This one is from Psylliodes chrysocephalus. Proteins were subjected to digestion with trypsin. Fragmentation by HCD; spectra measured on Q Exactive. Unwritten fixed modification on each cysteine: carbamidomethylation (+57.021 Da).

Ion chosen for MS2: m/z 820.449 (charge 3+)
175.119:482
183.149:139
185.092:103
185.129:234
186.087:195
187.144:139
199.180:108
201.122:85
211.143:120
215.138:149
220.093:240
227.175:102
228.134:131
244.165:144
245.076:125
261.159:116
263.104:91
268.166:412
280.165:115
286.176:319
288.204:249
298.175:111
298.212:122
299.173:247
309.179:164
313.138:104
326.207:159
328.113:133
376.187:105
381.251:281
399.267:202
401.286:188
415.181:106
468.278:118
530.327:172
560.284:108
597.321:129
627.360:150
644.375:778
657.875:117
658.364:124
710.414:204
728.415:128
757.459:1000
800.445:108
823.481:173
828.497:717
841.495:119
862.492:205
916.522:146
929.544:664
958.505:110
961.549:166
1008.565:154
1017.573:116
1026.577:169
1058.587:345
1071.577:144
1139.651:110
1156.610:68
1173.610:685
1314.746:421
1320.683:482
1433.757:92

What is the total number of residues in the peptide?
It has 22 residues.

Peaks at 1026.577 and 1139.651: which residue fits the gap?
The gap is 113.074, which matches leucine or isoleucine (L/I), residue mass 113.084.

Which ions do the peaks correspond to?
175.119 y1 +R, 288.204 y2 +I, 401.286 y3 +L, 530.327 y4 +E, 644.375 y5 +N, 757.459 y6 +L, 828.497 y7 +A, 929.544 y8 +T, 1058.587 y9 +E, 1173.610 y10 +D, 1320.683 y11 +F, 1433.757 y12 +L, 185.129 b2 +IA, 286.176 b3 +T, 399.267 b4 +I, 728.415 b7 +LN[Deamidated]T, 841.495 b8 +I, 1026.577 b10 +GQ, 1139.651 b11 +L, 268.166 b3-H2O, 381.251 b4-H2O, 710.414 b7-H2O, 823.481 b8-H2O, 1008.565 b10-H2O, 186.087 int. GQ, 187.144 int. TI-CO, 199.180 int. IL-CO, 215.138 int. TI, 227.175 int. IL, 228.134 int. LN, 245.076 int. DE, 261.159 int. LF, 263.104 int. FD, 299.173 int. IGQ, 376.187 int. LFD

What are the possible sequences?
{"IATILN[Deamidated]TIGQLFDETALNELIR": "very likely, 95%"}

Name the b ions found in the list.
b2, b3, b4, b7, b8, b10 and b11.

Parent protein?
EF-hand domain-containing protein (PSYICH_LOCUS7317, A0A9P0CXV4), residues 31 to 52.